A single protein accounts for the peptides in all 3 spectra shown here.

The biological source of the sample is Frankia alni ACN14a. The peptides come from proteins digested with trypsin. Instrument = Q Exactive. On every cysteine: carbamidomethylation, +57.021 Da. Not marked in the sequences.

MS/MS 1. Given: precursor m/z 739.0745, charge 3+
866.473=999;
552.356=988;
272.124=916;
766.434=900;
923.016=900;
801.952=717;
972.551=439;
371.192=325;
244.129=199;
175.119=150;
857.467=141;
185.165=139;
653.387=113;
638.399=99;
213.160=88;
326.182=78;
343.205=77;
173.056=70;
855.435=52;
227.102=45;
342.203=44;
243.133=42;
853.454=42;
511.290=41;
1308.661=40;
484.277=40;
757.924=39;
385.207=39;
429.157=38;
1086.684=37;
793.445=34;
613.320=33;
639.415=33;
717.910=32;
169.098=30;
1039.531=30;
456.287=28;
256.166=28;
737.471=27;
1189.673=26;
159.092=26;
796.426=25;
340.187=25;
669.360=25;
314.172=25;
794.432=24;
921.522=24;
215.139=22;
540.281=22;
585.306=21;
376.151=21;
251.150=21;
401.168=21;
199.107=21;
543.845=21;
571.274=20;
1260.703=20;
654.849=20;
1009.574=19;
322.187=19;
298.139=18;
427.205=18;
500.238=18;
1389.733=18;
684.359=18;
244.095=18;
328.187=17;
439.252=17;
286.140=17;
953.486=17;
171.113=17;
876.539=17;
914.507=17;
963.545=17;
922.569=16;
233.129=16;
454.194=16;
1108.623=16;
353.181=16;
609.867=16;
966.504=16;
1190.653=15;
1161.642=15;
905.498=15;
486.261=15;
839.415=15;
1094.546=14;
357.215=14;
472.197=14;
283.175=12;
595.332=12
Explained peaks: 175.119 is y1 | 638.399 is y6 | 737.471 is y7 | 552.356 is y10^2+ | 609.867 is y11^2+ | 653.387 is y12^2+ | 717.910 is y13^2+ | 766.434 is y14^2+ | 801.952 is y15^2+ | 866.473 is y16^2+ | 923.016 is y17^2+ | 972.551 is y18^2+ | 173.056 is b2 | 272.124 is b3 | 371.192 is b4 | 484.277 is b5 | 613.320 is b6 | 684.359 is b7 | 326.182 is y3-NH3 | 876.539 is y8-NH3 | 1086.684 is y10-NH3 | 543.845 is y10-NH3^2+ | 757.924 is y14-NH3^2+ | 793.445 is y15-NH3^2+ | 857.467 is y16-H2O^2+ | 914.507 is y17-NH3^2+ | 963.545 is y18-H2O^2+ | 353.181 is b4-H2O | 244.129 is a3 | 169.098 is int AP | 185.165 is int VI-CO | 199.107 is int PE-CO | 213.160 is int VI | 215.139 is int IE-CO | 227.102 is int PE | 243.133 is int IE | 256.166 is int GVV | 298.139 is int EAP | 314.172 is int IEA | 342.203 is int VIE
Peptide candidates:
- DGVVIEAPESDPIRVPVVPAR (firm, 99%)

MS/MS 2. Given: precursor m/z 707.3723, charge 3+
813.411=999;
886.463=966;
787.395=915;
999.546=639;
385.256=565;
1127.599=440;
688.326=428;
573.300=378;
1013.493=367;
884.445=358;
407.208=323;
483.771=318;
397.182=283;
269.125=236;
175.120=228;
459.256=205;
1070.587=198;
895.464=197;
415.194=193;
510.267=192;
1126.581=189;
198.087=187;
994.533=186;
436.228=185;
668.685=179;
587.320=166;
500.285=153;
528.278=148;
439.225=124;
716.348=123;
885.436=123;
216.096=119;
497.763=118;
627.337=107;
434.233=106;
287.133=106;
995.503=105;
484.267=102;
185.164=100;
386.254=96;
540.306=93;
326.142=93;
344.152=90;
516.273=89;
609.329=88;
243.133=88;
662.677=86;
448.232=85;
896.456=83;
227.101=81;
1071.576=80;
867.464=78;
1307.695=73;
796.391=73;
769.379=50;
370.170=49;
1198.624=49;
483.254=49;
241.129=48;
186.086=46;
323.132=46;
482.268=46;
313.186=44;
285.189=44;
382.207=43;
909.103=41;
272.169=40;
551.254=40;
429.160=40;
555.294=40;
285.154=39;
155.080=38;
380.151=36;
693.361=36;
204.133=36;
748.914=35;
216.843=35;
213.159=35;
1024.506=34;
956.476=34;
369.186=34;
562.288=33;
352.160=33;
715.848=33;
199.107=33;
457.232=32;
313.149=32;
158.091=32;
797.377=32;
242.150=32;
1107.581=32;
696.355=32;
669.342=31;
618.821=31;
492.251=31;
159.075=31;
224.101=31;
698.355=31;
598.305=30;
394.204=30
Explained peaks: 175.120 is y1 | 385.256 is y3 | 500.285 is y4 | 587.320 is y5 | 716.348 is y6 | 813.411 is y7 | 407.208 is y7^2+ | 884.445 is y8 | 1013.493 is y9 | 1126.581 is y10 | 439.225 is b4 | 796.391 is b8 | 895.464 is b9 | 448.232 is b9^2+ | 994.533 is b10 | 497.763 is b10^2+ | 618.821 is b12^2+ | 1307.695 is b13 | 158.091 is y1-NH3 | 482.268 is y4-H2O | 483.254 is y4-NH3 | 285.154 is y5-H2O^2+ | 698.355 is y6-H2O | 867.464 is a9 | 397.182 is int TTHG | 429.160 is int PESD
Peptide candidates:
- VTTHGKDGVVIEAPESDPIR (firm, 99%)

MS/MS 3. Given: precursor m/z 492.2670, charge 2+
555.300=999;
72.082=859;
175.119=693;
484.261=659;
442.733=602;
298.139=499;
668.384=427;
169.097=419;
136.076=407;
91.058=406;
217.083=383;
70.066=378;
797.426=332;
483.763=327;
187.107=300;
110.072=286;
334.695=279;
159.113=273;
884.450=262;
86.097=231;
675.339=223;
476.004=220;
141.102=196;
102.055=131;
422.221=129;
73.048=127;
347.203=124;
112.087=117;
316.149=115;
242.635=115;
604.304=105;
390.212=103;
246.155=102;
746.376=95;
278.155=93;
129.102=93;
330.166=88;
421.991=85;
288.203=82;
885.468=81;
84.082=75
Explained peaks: 175.119 is y1 | 246.155 is y2 | 347.203 is y3 | 484.261 is y4 | 242.635 is y4^2+ | 555.300 is y5 | 278.155 is y5^2+ | 668.384 is y6 | 334.695 is y6^2+ | 797.426 is y7 | 884.450 is y8 | 442.733 is y8^2+ | 187.107 is b2 | 316.149 is b3 | 390.212 is y7-H2O^2+ | 169.097 is b2-H2O | 298.139 is b3-H2O | 159.113 is a2 | 217.083 is int SE | 330.166 is int SEI | 72.082 is imm V | 86.097 is imm L/I | 102.055 is imm E | 110.072 is imm H | 112.087 is imm R-NH3
Peptide candidates:
- VSEIAHTAR (firm, 99%)

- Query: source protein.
  Adenosine kinase (adoK, Q0RFH7).

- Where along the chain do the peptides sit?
  VSEIAHTAR (100-108), VTTHGKDGVVIEAPESDPIR (228-247), DGVVIEAPESDPIRVPVVPAR (234-254).

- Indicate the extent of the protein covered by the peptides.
  The peptides cover 36 of the 333 residues, i.e. 11%.